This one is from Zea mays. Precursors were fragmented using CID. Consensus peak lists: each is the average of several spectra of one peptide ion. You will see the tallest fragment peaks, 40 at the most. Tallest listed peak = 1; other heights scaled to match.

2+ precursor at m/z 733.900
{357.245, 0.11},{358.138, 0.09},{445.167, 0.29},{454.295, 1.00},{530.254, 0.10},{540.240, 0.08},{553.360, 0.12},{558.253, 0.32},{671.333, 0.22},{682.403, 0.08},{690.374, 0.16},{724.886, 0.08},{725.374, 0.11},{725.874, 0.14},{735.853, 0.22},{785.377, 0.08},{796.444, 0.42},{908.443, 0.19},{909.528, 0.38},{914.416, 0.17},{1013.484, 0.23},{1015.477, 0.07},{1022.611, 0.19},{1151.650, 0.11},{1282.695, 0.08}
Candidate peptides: {"SPMELINEVPPIK": "high, 99%"}
Formula: C66H111N15O20S
Annotated peaks:
| m/z | ion |
|---|---|
| 357.245 | y3 |
| 454.295 | y4 |
| 553.360 | y5 |
| 682.403 | y6 |
| 796.444 | y7 |
| 909.528 | y8 |
| 1022.611 | y9 |
| 1151.650 | y10 |
| 1282.695 | y11 |
| 690.374 | y12²⁺ |
| 445.167 | b4 |
| 558.253 | b5 |
| 671.333 | b6 |
| 785.377 | b7 |
| 914.416 | b8 |
| 1013.484 | b9 |
| 540.240 | b5-H2O |
| 530.254 | a5 |
| 724.886 | parent-H2O²⁺ |
| 725.374 | parent-NH3²⁺ |
| 358.138 | internal-PME |
| 725.874 | parent-NH3²⁺+i |